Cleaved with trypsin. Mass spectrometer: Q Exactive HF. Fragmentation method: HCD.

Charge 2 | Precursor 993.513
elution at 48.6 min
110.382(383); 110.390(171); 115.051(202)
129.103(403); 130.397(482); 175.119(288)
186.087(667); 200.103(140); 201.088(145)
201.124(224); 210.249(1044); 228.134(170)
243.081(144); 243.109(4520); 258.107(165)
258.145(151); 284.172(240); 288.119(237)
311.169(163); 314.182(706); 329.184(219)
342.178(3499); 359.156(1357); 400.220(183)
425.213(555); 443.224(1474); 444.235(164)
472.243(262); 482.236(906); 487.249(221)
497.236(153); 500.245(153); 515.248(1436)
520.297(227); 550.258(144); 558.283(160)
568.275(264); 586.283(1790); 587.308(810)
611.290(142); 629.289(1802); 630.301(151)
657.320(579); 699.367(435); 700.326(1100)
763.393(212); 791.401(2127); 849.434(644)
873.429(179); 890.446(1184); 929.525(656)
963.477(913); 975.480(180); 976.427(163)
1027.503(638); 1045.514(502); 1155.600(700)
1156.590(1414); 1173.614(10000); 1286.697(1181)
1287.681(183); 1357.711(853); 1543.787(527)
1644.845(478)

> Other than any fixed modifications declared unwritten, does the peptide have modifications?
Yes, record carbamylation on the N-terminus.

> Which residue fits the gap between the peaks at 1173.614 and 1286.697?
Measured gap 113.083 versus residue mass 113.084: a match to leucine or isoleucine (L/I).

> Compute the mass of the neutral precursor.
1985.011 Da, calculated as (m/z − 1.00728) × 2.

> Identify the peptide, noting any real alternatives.
[+43.0058]-AAGVTGEAIPINGGTNHVHK
Est. probability: 90%

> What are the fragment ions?
b(1) (115.051), y(1)-H2O (129.103), b(2) (186.087), int. EA (201.088), int. VT (201.124), int. IN (228.134), b(3) (243.109), int. GEA (258.107), int. GVT (258.145), y(2) (284.172), int. TGE (288.119), a(4) (314.182), int. AGVT (329.184), b(4) (342.178), int. TGEA (359.156), b(5)-H2O (425.213), b(5) (443.224), b(6)-H2O (482.236), b(6) (500.245), y(4) (520.297), y(11)++ (587.308), b(7) (629.289), b(8) (700.326), y(15)-H2O++ (763.393), y(8) (849.434), y(9) (963.477), y(11)-H2O (1155.600), y(11)-NH3 (1156.590), y(11) (1173.614), y(12) (1286.697), y(15) (1543.787), y(16) (1644.845)

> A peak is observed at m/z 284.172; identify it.
What appears at m/z 284.172 is y(2), namely the last 2 residues (HK), charge 1+.